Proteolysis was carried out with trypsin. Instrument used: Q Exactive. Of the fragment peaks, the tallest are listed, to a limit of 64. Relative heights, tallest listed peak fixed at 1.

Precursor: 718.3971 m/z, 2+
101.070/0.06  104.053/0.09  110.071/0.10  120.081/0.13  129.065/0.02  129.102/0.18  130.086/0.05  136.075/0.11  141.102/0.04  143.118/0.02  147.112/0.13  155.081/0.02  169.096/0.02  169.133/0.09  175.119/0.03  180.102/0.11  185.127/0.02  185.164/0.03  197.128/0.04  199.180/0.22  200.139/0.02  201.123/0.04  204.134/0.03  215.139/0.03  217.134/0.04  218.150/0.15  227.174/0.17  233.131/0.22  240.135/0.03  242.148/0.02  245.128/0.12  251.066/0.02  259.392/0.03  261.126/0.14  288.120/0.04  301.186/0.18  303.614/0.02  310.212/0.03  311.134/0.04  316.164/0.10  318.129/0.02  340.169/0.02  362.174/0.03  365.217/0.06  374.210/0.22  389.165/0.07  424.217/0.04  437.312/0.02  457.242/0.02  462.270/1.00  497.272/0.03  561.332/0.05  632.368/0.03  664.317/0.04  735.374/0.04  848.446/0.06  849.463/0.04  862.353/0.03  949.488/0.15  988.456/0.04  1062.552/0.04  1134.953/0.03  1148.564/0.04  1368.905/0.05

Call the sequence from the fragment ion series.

At charge 2+, a precursor m/z of 718.3971 gives a neutral mass of 1434.780 Da.

y fragments, read from the C-terminus, starting with one water and one proton (19.018):
y1 147.112: +128.094 = K
y2 218.150: +71.038 = A
y3 365.217: +147.067 = F
y4 462.270: +97.053 = P
y5 561.332: +99.062 = V
y6 632.368: +71.036 = A
y8 848.446: +216.078 = maybe D + T, or E + S; order not shown
y9 949.488: +101.042 = T
Gap from the last y ion to MH+: 486.30 = a gap that this step does not resolve

Reading the b ions from the N-terminus, with a proton (1.007) as the start:
b2 227.174: +226.167 = perhaps L/I + L/I
b3 374.210: +147.036 = M(+15.99)

Joining the ladders at b 374.210 and y 949.488: 113.10 = L/I

Reading, N- to C-terminus: [gap 226.167]M[+15.9949]LT[gap 216.078]AVPFAK (unresolved stretches are given as masses). L stands for leucine or isoleucine, which have the same mass.

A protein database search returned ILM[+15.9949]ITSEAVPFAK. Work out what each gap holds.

226.167: IL, 226.168 by calculation
216.078: SE, 216.075 by calculation
The whole peptide comes to 1434.779 Da, against 1434.780 measured.

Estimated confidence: 99%
Annotation:
| m/z | ion |
|---|---|
| 462.270 | y4 |
| 199.180 | a2 |
| 233.131 | internal LM[+15.9949]-28 |
| 374.210 | b3 |
| 129.102 | y1-18 |
| 227.174 | b2 |
| 218.150 | y2 |
| 949.488 | y9 |
| 261.126 | internal LM[+15.9949] |
| 147.112 | y1 |
| 120.081 | imm. F |
| 245.128 | internal PF |
| 316.164 | internal PFA |
| 104.053 | imm. M |
| 169.133 | internal VP-28 |
| 389.165 | internal TSEA |
| 365.217 | y3 |
| 848.446 | y8 |
| 561.332 | y5 |
| 130.086 | y1-17 |
| 217.134 | internal PF-28 |
| 288.120 | internal SEA |
| 197.128 | internal VP |
| 201.123 | y2-17 |
| 362.174 | internal M[+15.9949]IT |
| 215.139 | internal IT |
| 310.212 | b3-64 |
| 632.368 | y6 |
| 200.139 | y2-18 |
| 318.129 | internal TSE |